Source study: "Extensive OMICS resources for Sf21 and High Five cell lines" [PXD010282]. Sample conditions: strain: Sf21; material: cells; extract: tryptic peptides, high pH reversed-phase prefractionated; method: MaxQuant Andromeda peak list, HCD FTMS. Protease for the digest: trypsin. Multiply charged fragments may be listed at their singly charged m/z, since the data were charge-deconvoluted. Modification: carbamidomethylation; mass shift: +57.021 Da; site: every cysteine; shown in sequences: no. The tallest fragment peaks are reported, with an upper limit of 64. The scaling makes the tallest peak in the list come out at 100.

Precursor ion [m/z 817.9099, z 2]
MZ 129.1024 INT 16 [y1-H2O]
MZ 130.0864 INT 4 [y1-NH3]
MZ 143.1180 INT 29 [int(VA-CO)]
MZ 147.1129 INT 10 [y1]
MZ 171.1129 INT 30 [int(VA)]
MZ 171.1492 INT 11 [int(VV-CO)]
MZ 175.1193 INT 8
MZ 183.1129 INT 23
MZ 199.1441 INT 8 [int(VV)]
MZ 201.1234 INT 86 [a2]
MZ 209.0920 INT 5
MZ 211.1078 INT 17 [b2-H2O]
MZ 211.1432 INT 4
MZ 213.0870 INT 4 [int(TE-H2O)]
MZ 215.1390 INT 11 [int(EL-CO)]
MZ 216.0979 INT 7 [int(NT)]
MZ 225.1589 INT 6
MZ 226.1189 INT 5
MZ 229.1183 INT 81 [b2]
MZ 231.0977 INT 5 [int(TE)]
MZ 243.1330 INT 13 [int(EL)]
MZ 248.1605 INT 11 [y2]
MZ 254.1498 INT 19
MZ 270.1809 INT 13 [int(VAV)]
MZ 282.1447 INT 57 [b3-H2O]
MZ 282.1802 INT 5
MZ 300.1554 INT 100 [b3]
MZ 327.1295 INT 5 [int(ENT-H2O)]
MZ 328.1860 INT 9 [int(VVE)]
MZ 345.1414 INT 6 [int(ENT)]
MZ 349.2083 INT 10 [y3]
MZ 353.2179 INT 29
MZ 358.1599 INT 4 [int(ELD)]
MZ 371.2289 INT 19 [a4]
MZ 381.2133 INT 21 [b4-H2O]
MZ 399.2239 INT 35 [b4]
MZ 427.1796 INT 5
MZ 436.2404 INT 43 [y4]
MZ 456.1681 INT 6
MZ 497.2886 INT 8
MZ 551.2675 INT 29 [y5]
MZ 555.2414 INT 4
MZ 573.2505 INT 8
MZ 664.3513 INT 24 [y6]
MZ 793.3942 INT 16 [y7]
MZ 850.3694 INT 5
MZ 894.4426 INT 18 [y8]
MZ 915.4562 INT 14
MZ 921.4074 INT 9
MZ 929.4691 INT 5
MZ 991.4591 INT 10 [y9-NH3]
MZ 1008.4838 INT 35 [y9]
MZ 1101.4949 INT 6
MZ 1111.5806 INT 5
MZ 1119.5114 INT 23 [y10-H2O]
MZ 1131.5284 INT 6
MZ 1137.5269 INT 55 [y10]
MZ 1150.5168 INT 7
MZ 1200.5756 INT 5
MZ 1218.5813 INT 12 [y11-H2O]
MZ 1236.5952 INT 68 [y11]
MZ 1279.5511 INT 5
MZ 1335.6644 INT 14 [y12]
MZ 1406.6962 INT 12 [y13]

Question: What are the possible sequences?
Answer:
  EVAVVENTELDSTTK: very high, 99%

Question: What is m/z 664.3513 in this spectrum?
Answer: The ion y6 accounts for m/z 664.3513: the last 6 residues (LDSTTK), charge 1+.